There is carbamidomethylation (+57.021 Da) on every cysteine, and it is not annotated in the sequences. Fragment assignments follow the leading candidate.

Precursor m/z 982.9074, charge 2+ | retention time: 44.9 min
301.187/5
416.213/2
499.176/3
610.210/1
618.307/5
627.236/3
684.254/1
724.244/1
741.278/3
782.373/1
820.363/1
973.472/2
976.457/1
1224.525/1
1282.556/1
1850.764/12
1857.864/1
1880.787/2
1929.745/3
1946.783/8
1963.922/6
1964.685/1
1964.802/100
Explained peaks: y3 (301.187), y4 (416.213), b5 (499.176), b6-NH3 (610.210), y6 (618.307), b6 (627.236), b7 (684.254), b8-NH3 (724.244), b8 (741.278), y10 (1224.525), y17 (1850.764), p (1964.802)
Possible identities:
1. NPDGDQGGPWCYTTDPGK, probability 90%
Precursor error: -0.2 ppm
Source protein: Plasminogen (LOC113120498, A0A6P6RM09)
Observed mass: 1963.800 Da

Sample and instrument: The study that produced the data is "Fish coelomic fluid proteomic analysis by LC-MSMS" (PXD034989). Protease for the digest: trypsin. Analysis was carried out on timsTOF Pro.